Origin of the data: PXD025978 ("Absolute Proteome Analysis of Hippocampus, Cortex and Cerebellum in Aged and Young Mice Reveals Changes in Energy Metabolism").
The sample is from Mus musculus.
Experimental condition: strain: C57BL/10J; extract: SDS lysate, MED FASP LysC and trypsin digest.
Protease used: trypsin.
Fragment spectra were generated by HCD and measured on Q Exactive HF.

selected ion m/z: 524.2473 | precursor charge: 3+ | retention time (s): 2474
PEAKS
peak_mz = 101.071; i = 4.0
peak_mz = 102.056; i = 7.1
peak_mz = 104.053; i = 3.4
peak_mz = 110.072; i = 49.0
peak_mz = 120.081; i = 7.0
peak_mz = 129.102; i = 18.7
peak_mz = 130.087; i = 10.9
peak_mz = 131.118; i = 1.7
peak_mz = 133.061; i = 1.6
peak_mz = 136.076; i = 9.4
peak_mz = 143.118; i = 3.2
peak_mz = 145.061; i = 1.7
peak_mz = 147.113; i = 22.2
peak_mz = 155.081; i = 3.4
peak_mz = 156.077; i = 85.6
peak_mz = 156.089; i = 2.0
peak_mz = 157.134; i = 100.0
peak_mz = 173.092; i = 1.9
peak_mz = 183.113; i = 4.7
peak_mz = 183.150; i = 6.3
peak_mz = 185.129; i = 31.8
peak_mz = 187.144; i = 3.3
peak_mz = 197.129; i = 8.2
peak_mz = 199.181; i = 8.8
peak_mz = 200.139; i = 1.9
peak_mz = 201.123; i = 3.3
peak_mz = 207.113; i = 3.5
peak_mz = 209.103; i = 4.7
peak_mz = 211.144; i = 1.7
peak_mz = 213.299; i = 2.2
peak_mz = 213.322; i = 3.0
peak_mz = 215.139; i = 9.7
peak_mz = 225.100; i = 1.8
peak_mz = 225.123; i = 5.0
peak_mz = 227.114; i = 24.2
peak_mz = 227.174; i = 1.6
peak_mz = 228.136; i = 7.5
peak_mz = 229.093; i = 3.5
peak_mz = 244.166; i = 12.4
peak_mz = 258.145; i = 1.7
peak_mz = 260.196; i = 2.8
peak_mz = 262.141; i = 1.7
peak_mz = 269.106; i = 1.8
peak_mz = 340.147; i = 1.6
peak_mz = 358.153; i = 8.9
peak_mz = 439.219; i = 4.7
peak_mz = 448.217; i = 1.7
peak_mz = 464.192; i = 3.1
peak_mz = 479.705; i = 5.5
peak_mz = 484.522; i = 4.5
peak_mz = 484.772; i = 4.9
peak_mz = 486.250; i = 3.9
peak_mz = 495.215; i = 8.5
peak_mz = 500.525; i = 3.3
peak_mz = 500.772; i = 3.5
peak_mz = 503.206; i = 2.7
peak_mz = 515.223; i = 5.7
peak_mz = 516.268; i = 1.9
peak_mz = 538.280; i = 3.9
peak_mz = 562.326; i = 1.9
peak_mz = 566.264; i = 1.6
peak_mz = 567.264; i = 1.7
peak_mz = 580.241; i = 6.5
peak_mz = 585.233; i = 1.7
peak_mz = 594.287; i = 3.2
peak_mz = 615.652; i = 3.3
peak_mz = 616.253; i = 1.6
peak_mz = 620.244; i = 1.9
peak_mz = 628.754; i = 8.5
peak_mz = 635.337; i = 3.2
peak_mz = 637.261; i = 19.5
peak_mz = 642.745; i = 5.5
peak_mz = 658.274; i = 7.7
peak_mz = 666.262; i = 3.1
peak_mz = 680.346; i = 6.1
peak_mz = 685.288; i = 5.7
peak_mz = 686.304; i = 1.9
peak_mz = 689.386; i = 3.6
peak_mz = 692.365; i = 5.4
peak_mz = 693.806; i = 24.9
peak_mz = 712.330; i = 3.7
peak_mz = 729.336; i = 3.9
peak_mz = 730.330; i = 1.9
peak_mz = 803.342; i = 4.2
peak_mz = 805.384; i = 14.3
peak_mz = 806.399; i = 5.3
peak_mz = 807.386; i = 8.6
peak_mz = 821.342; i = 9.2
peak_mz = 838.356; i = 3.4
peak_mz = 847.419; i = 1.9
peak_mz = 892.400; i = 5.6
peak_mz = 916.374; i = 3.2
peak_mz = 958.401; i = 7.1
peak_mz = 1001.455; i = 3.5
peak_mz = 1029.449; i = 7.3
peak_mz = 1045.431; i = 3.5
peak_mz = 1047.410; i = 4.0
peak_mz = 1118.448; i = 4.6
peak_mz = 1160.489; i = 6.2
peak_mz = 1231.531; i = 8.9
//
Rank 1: ALLNNSHYYHMAH, confident
Modifications: none
Formula: C70H99N21O19S
Calculated monoisotopic mass: 1569.7147 Da
Error: +3.4 ppm
Explained intensity: 58%
Bond coverage: 11 of 12
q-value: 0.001
Protein's organism: Mus musculus
Neutral mass: 1569.720 Da
Specificity: one end was not made by the enzyme
Order not shown by the fragments: A1-L2
Annotated peaks: 104.053 imm. M; 110.072 imm. H; 136.076 imm. Y; 156.077 y1; 157.134 a2; 185.129 b2; 199.181 internal LL-CO; 200.139 internal LN-CO; 209.103 y2-H2O; 225.100 internal SH; 227.114 y2; 227.174 internal LL; 228.136 internal LN; 229.093 internal NN; 269.106 internal HM; 340.147 y3-H2O; 358.153 y3; 464.192 internal HYY; 479.705 y7²⁺; 495.215 y4; 503.206 internal YHMA; 580.241 y9²⁺; 628.754 y10-NH3²⁺; 637.261 y10²⁺; 658.274 y5; 685.288 y11-NH3²⁺; 693.806 y11²⁺; 821.342 y6; 958.401 y7; 1045.431 y8